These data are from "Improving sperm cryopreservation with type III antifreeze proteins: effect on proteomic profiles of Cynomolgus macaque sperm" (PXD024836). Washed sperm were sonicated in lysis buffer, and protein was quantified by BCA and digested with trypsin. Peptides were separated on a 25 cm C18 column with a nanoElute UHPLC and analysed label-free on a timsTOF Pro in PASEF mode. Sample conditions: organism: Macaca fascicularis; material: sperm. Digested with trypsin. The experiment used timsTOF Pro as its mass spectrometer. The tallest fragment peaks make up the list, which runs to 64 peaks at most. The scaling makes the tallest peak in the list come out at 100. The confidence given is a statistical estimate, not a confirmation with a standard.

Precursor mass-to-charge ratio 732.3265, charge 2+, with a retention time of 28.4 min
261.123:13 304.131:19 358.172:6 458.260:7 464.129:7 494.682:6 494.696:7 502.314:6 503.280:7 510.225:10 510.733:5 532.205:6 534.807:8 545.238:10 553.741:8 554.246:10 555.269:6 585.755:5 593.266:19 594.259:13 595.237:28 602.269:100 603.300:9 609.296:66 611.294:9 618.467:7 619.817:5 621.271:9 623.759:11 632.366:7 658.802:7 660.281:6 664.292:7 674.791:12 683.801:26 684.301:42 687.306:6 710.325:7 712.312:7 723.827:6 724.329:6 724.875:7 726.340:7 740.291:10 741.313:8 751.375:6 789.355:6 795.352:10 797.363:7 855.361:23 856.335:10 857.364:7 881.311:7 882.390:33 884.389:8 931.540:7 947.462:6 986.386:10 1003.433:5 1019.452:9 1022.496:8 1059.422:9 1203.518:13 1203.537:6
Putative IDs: {"PYPSHSADPYMAK": "99%"}
Calculated monoisotopic mass: 1462.6551 Da
Backbone bonds with an ion: 9 of 12
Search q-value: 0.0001
Order taken from the database: P9-M11, A12-K13
Identified fragments: {"261.12": "b2", "358.17": "b3", "510.23": "y9++", "545.24": "y10-NH3++", "553.74": "y10++", "554.25": "y10++ isotope", "593.27": "y11-H2O++", "595.24": "int(PSHSAD)", "602.27": "y11++", "609.30": "y5", "623.76": "b11++", "674.79": "y12-H2O++", "683.80": "y12++", "684.30": "y12++ isotope", "723.83": "parent-NH3++", "724.33": "y6", "795.35": "y7", "855.36": "b8", "882.39": "y8", "1019.45": "y9", "1203.54": "y11"}